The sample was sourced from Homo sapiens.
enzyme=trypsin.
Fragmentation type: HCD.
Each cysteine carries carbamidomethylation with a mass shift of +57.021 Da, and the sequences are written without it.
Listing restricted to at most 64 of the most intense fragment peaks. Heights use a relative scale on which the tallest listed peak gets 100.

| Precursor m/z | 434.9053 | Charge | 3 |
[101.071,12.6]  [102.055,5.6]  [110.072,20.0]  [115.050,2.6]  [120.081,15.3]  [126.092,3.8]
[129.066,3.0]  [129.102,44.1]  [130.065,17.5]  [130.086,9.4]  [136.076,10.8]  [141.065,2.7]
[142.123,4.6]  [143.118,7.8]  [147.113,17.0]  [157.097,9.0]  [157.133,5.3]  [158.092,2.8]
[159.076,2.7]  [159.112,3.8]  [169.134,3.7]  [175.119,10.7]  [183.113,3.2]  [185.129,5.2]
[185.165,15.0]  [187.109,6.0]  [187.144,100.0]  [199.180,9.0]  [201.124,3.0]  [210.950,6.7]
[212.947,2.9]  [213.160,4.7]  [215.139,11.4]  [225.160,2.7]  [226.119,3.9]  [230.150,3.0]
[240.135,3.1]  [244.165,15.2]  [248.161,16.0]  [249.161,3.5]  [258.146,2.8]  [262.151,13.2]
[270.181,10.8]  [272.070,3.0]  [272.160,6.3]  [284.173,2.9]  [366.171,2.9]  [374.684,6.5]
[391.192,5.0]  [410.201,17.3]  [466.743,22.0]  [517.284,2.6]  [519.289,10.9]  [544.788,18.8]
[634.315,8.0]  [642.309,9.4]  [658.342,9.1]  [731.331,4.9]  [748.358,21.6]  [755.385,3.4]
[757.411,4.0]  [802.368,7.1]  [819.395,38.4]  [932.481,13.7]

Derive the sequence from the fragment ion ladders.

With a charge of 3+, the precursor at m/z 434.9053 amounts to 1301.694 Da as a neutral molecule.

y series, C-terminal end first, starting from the mass of water plus a proton (19.018):
y1 175.119: +156.101 = R
y2 262.151: +87.032 = S
y3 391.192: +129.041 = E
y4 519.289: +128.097 = K
y5 634.315: +115.026 = D
y6 748.358: +114.043 = N
y7 819.395: +71.037 = A
y8 932.481: +113.086 = L/I
The whole peptide (MH+) lies 370.22 above the last y ion, matching an unread stretch

b series (read from the N-terminus; start 1.007, a proton):
b2 215.139: +214.132 = a gap consistent with L/I + T
b3 272.160: +57.021 = G

Given the precursor mass, the b ion at 272.160 and the y ion at 932.481 break bonds that are 99.07 apart: V

These singly charged ions give only part of the sequence: <214.132>GVLANDKESR. L stands for leucine or isoleucine, which have the same mass.

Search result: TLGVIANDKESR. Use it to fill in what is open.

TL weighs 214.132, for the gap of 214.132.
The peptide's calculated mass is 1301.694 Da.

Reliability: 0.99
Identified fragments:
- 102.055: immonium E
- 129.102: GV-CO internal
- 157.097: GV internal
- 157.133: IA-CO internal
- 158.092: y1-NH3
- 175.119: y1
- 185.129: IA internal
- 185.165: VI-CO internal
- 187.144: a2
- 213.160: VI internal
- 215.139: b2
- 230.150: KE-CO internal
- 240.135: KE-H2O internal
- 244.165: a3
- 258.146: KE internal
- 262.151: y2
- 270.181: LGV internal
- 272.160: b3
- 366.171: y6-NH3²⁺
- 374.684: y6²⁺
- 391.192: y3
- 410.201: y7²⁺
- 466.743: y8²⁺
- 519.289: y4
- 544.788: y10²⁺
- 634.315: y5
- 731.331: y6-NH3
- 748.358: y6
- 802.368: y7-NH3
- 819.395: y7
- 932.481: y8